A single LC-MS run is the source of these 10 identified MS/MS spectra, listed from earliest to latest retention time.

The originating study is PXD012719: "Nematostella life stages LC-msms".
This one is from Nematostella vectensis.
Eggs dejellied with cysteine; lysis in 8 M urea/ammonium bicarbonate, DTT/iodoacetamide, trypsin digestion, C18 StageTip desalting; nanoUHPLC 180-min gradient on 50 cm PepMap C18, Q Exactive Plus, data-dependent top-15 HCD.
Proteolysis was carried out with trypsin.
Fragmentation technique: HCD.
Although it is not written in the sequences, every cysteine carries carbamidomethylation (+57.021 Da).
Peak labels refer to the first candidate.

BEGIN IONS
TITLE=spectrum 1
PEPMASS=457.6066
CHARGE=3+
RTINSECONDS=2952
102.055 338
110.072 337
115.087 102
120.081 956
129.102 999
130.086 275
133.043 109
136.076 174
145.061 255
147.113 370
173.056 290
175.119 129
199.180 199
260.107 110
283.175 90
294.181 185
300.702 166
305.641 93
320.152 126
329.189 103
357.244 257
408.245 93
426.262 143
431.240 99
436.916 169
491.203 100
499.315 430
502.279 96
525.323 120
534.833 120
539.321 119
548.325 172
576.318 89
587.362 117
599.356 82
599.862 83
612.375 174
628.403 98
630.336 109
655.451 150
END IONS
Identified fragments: 147.11 (y(1)); 294.18 (y(2)); 431.24 (y(3)); 502.28 (y(4)); 630.34 (y(5)); 548.33 (y(9)²⁺); 612.38 (y(10)²⁺); 539.32 (b(9)²⁺); 129.10 (y(1)-H2O); 130.09 (y(1)-NH3); 426.26 (b(7)-H2O²⁺); 110.07 (imm. H); 120.08 (imm. F)
Peptide matches: {"FKRPVIQAHFK": "high"}
Molecular formula: C66H103N19O13; Theoretical neutral mass: 1369.7983 Da; Mass error: -0.2 ppm; Precursor neutral mass: 1369.798 Da; Residues the ladder does not order: R3-I6

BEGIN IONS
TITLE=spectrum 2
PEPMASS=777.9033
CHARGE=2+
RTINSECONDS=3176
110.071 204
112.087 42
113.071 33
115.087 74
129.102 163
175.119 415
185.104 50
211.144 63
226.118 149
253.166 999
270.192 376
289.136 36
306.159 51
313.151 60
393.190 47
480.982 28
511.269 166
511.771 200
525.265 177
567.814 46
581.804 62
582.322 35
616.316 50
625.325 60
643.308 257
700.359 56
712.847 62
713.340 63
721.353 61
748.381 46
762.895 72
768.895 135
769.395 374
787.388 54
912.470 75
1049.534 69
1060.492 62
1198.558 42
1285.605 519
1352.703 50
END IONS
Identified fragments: 175.12 (y(1)); 393.19 (y(3)); 700.36 (y(6)); 787.39 (y(7)); 1060.49 (y(9)); 1285.61 (y(11)); 643.31 (y(11)²⁺); 721.35 (y(12)²⁺); 270.19 (b(2)); 912.47 (b(8)); 1049.53 (b(9)); 525.27 (b(9)²⁺); 581.80 (b(10)²⁺); 712.85 (y(12)-NH3²⁺); 253.17 (b(2)-NH3); 768.90 (prec-H2O²⁺); 769.40 (prec-NH3²⁺); 226.12 (internal PQ); 313.15 (internal PQS); 110.07 (imm. H); 112.09 (imm. R-NH3)
Peptide matches: {"IRPQSWSGHIAM[+15.9949]R": "high"}
Molecular formula: C67H107N23O18S; Theoretical neutral mass: 1553.7885 Da; Mass error: +2.3 ppm; Precursor neutral mass: 1553.792 Da; Residues the ladder does not order: P3-Q4, S5-W6, A11-M12

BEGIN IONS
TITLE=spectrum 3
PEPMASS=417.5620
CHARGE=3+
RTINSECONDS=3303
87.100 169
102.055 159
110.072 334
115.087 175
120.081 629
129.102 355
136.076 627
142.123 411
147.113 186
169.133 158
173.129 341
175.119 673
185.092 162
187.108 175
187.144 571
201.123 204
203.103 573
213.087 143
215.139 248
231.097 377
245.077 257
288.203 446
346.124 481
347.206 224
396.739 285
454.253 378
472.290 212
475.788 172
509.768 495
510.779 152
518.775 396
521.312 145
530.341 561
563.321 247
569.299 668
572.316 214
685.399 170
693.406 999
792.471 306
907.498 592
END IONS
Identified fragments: 175.12 (y(1)); 288.20 (y(2)); 530.34 (y(4)); 693.41 (y(5)); 347.21 (y(5)²⁺); 792.47 (y(6)); 396.74 (y(6)²⁺); 907.50 (y(7)); 454.25 (y(7)²⁺); 518.78 (y(8)²⁺); 569.30 (y(9)²⁺); 215.14 (b(2)); 509.77 (y(8)-H2O²⁺); 187.14 (a(2)); 203.10 (internal TE-CO); 213.09 (internal TE-H2O); 231.10 (internal TE); 245.08 (internal ED); 346.12 (internal TED); 102.06 (imm. E); 136.08 (imm. Y)
Peptide matches: {"LTEDVYNKLR": "high"}
Molecular formula: C55H91N15O18; Theoretical neutral mass: 1249.6667 Da; Mass error: -2.0 ppm; Precursor neutral mass: 1249.664 Da; Residues the ladder does not order: N7-K8

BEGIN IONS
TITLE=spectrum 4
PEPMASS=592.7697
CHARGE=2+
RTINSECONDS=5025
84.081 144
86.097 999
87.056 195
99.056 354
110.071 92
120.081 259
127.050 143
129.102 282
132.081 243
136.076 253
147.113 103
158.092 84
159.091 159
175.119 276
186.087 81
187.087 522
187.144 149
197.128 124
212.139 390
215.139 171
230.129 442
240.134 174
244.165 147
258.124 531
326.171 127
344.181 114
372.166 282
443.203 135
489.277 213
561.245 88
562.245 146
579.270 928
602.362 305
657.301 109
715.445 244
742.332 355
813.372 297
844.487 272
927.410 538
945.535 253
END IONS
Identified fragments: 175.12 (y(1)); 579.27 (y(4)); 742.33 (y(5)); 813.37 (y(6)); 927.41 (y(7)); 258.12 (b(2)); 372.17 (b(3)); 443.20 (b(4)); 158.09 (y(1)-NH3); 562.25 (y(4)-NH3); 230.13 (a(2)); 186.09 (internal NA); 87.06 (imm. N); 120.08 (imm. F); 136.08 (imm. Y); 159.09 (imm. W)
Peptide matches: {"AWNAYPFCR": "high"}
Molecular formula: C55H73N15O13S; Theoretical neutral mass: 1183.5233 Da; Mass error: +1.3 ppm; Precursor neutral mass: 1183.525 Da; Residues the ladder does not order: A1-W2, P6-C8

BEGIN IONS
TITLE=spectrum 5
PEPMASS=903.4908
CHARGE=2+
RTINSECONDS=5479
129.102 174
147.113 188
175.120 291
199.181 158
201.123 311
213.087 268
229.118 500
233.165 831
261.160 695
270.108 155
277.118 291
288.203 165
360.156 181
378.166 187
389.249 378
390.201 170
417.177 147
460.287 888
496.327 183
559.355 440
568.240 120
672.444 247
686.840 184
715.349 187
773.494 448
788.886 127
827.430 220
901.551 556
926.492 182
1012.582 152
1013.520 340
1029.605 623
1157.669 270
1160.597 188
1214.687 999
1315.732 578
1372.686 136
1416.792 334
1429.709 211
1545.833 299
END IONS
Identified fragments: 175.12 (y(1)); 288.20 (y(2)); 389.25 (y(3)); 460.29 (y(4)); 559.36 (y(5)); 672.44 (y(6)); 773.49 (y(7)); 901.55 (y(8)); 1029.61 (y(9)); 1157.67 (y(10)); 1214.69 (y(11)); 1315.73 (y(12)); 1416.79 (y(13)); 1545.83 (y(14)); 261.16 (b(2)); 390.20 (b(3)); 1012.58 (y(9)-NH3); 233.17 (a(2)); 277.12 (internal FE); 360.16 (internal FET-H2O); 378.17 (internal FET)
Peptide matches: {"IFETTGQQQTLVATLR": "high"}
Molecular formula: C79H132N22O26; Theoretical neutral mass: 1804.9683 Da; Mass error: -0.7 ppm; Precursor neutral mass: 1804.967 Da; Residues the ladder does not order: I1-F2

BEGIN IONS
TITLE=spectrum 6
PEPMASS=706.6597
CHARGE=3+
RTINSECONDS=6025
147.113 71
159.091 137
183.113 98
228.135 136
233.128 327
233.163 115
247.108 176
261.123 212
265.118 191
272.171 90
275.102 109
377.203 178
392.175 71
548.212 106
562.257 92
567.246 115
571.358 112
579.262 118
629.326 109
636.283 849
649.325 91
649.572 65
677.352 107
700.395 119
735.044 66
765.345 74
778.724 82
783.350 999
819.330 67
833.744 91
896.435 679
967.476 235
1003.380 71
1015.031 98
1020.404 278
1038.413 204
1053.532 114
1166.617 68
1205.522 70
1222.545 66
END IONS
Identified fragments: 147.11 (y(1)); 377.20 (y(3)); 579.26 (y(5)); 636.28 (y(6)); 783.35 (y(7)); 392.18 (y(7)²⁺); 896.44 (y(8)); 967.48 (y(9)); 1038.41 (b(8)); 1222.55 (b(10)); 765.35 (y(7)-H2O); 275.10 (b(2)-H2O); 819.33 (b(6)-H2O); 1020.40 (b(8)-H2O); 567.25 (b(9)-H2O²⁺); 265.12 (a(2)); 159.09 (imm. W)
Peptide matches: {"EYDWKDSNLALFGSDTEK": "fairly high"}
Molecular formula: C94H136N22O34; Theoretical neutral mass: 2116.9589 Da; Mass error: -0.8 ppm; Precursor neutral mass: 2116.957 Da; Residues the ladder does not order: E1-N8, S14-D15, T16-E17
Probably co-isolated: INPYMSSPCHIELILSEHETVVPR, 4+, precursor 706.11. Ions: 228.14 (b(2)); 272.17 (y(2)); 571.36 (y(5)); 700.40 (y(6)); 1053.53 (y(9)); 1166.62 (y(10))

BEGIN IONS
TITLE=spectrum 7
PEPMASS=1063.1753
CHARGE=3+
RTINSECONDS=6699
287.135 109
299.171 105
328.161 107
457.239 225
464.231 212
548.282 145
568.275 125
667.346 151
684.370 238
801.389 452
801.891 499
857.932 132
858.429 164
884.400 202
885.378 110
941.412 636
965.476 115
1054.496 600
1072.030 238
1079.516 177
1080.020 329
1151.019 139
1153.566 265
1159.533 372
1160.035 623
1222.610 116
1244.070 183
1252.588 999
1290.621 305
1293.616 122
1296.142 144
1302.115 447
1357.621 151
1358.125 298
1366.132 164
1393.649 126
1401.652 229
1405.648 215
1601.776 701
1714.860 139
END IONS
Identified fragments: 464.23 (y(4)); 884.40 (y(8)); 941.41 (y(9)); 1054.50 (y(10)); 1153.57 (y(11)); 1290.62 (y(12)); 1405.65 (y(13)); 1601.78 (y(15)); 801.39 (y(15)²⁺); 1714.86 (y(16)); 857.93 (y(16)²⁺); 965.48 (y(18)²⁺); 1079.52 (y(20)²⁺); 1159.53 (y(21)²⁺); 1252.59 (y(22)²⁺); 1302.12 (y(23)²⁺); 1366.13 (y(24)²⁺); 1401.65 (y(25)²⁺); 457.24 (b(5)); 684.37 (b(7)); 1151.02 (y(21)-NH3²⁺); 1244.07 (y(22)-NH3²⁺); 1357.62 (y(24)-NH3²⁺); 568.28 (b(6)-NH3); 667.35 (b(7)-NH3); 287.14 (internal SQA); 299.17 (internal AQV); 328.16 (internal QAQ); 548.28 (internal PVDHV); 801.89 (y(15)²⁺+i); 858.43 (y(16)²⁺+i); 1080.02 (y(20)²⁺+i); 1160.04 (y(21)²⁺+i); 1358.13 (y(24)-NH3²⁺+i)
Peptide matches: {"GISQAQVWCNNSQLPVDHVLGGSFESAMR": "high"}
Molecular formula: C136H211N41O44S2; Theoretical neutral mass: 3186.4975 Da; Mass error: +2.1 ppm; Precursor neutral mass: 3186.504 Da; Residues the ladder does not order: G1-Q4, S12-Q13, P15-V16, G22-E25, S26-R29

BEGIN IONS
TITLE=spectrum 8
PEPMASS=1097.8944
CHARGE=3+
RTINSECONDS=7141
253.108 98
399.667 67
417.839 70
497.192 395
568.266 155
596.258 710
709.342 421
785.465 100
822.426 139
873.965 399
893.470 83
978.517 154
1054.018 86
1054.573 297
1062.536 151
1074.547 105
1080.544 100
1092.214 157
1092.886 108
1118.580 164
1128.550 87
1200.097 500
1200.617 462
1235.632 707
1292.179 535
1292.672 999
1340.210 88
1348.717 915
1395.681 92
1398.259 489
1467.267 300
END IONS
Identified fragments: 873.97 (y(14)²⁺); 1118.58 (y(18)²⁺); 1200.10 (y(19)²⁺); 1235.63 (y(20)²⁺); 1292.18 (y(21)²⁺); 1348.72 (y(22)²⁺); 1398.26 (y(23)²⁺); 497.19 (b(4)); 596.26 (b(5)); 709.34 (b(6)); 822.43 (b(7)); 893.47 (b(8)); 1340.21 (y(22)-NH3²⁺); 568.27 (a(5)); 1092.21 (prec-NH3³⁺); 1292.67 (y(21)²⁺+i)
Peptide matches: {"ACQHVILAYLNFDKCTELRVESVWALR": "fairly high"}
Molecular formula: C147H231N41O41S2; Theoretical neutral mass: 3290.6693 Da; Mass error: -2.4 ppm; Precursor neutral mass: 3290.661 Da; Residues the ladder does not order: A1-H4, L10-D13, K14-R27

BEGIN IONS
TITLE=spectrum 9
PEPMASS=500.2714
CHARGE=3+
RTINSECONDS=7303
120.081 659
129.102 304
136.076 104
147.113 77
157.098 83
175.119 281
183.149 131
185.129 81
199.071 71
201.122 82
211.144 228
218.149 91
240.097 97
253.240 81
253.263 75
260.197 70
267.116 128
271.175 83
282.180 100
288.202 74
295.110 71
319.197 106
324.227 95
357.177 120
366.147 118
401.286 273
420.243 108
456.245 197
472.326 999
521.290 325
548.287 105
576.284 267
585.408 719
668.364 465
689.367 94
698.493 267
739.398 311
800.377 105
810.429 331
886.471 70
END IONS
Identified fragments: 147.11 (y(1)); 218.15 (y(2)); 319.20 (y(3)); 420.24 (y(4)); 521.29 (y(5)); 668.36 (y(6)); 739.40 (y(7)); 810.43 (y(8)); 295.11 (b(2)); 366.15 (b(3)); 576.28 (b(5)); 689.37 (b(6)); 129.10 (y(1)-H2O); 201.12 (y(2)-NH3); 267.12 (a(2)); 548.29 (a(5)); 183.15 (internal PL-CO); 185.13 (internal LA); 211.14 (internal PL); 282.18 (internal APL); 324.23 (internal PLL); 120.08 (imm. F); 136.08 (imm. Y)
Peptide matches: {"MYAPLLAAFTTTAK": "high"}
Molecular formula: C70H111N15O19S; Theoretical neutral mass: 1497.7901 Da; Mass error: +1.5 ppm; Precursor neutral mass: 1497.792 Da; Residues the ladder does not order: M1-Y2, P4-L5

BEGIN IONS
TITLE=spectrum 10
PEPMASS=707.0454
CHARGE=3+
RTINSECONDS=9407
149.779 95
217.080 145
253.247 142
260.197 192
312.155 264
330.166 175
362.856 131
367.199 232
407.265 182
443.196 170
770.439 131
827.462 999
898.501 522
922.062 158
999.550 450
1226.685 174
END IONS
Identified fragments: 260.20 (y(2)); 407.27 (y(3)); 770.44 (y(6)); 827.46 (y(7)); 898.50 (y(8)); 999.55 (y(9)); 1226.69 (y(12)); 217.08 (b(2)); 330.17 (b(3)); 312.16 (b(3)-H2O); 443.20 (b(4)-H2O)
Peptide matches: {"ESLMYGIVGGLTAGSLYFLK": "fairly high"}
Molecular formula: C99H155N21O28S; Theoretical neutral mass: 2118.1071 Da; Mass error: +3.4 ppm; Precursor neutral mass: 2118.114 Da; Residues the ladder does not order: E1-S2, M4-V8, G9-L11, S15-Y17, L19-K20